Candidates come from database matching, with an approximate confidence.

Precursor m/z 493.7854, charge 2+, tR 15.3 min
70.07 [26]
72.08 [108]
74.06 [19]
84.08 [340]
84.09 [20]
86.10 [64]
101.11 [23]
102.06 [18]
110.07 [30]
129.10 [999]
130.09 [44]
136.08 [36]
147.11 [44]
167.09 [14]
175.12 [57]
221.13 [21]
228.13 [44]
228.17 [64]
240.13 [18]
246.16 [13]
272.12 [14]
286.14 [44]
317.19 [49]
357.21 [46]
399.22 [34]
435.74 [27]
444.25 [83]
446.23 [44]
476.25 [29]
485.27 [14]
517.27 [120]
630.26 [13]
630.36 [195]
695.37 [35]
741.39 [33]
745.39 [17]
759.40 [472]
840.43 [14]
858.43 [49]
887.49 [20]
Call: VKELAEAAR (very strong)
PTMs: none
Molecular formula: C42H75N13O14
Matched intensity: 54%
Stretches of unproven order: none
Assigned peaks:
70.07 [26] ?
72.08 [108] immonium V
74.06 [19] ?
84.08 [340] immonium K-NH3
84.09 [20] ?
86.10 [64] immonium L/I
101.11 [23] immonium K
102.06 [18] immonium E
110.07 [30] ?
129.10 [999] ?
130.09 [44] ?
136.08 [36] ?
147.11 [44] ?
167.09 [14] ?
175.12 [57] y1
221.13 [21] ?
228.13 [44] ?
228.17 [64] b2
240.13 [18] ?
246.16 [13] y2
272.12 [14] internal-AEA
286.14 [44] ?
317.19 [49] y3
357.21 [46] b3
399.22 [34] ?
435.74 [27] y8-NH3++
444.25 [83] y8++
446.23 [44] y4
476.25 [29] ?
485.27 [14] prec-NH3++
517.27 [120] y5
630.26 [13] ?
630.36 [195] y6
695.37 [35] ?
741.39 [33] y7-H2O
745.39 [17] ?
759.40 [472] y7
840.43 [14] ?
858.43 [49] ?
887.49 [20] y8

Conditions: The study covers Anaerostipes caccae and Pseudoramibacter alactolyticus. The sample was digested using trypsin. Acquired on Q Exactive with HCD.